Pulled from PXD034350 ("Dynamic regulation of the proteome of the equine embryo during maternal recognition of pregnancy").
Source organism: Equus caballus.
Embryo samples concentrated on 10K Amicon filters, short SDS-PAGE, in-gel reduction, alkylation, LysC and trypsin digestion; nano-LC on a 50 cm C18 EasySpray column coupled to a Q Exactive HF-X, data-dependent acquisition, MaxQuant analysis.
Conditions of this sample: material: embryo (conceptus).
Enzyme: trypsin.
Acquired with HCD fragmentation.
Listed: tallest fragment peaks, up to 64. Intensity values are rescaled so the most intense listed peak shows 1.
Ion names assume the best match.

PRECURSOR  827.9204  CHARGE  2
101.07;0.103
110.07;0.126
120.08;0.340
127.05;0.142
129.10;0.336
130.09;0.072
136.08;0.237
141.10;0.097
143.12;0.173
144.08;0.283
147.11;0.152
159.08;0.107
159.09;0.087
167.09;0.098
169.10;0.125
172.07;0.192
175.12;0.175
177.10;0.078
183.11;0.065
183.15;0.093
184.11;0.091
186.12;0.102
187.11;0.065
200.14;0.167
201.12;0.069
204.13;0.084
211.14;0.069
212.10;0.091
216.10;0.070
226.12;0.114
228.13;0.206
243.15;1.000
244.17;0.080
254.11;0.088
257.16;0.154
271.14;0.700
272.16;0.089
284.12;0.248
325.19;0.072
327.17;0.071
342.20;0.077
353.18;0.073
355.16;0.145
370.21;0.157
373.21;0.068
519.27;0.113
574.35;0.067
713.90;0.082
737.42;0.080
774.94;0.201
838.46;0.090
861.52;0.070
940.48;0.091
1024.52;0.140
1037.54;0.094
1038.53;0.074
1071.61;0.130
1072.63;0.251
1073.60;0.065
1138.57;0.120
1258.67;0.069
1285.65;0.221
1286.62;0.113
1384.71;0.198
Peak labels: 243.15 a_2+; 271.14 b_2+; 120.08 imm(F); 129.10 y_1-H2O+; 144.08 a_1+; 136.08 imm(Y); 1285.65 y_11+; 1384.71 y_12+; 172.07 b_1+; 370.21 b_3+; 147.11 y_1+; 1024.52 y_9+; 1138.57 y_10+; 838.46 y_7+; 254.11 b_2-NH3+; 737.42 y_6+; 353.18 b_3-NH3+; 130.09 y_1-NH3+; 201.12 SL internal; 574.35 y_5+; 183.11 SL-H2O internal
ID: [+57.0215]-NVVFNGETYNSLIK, 80%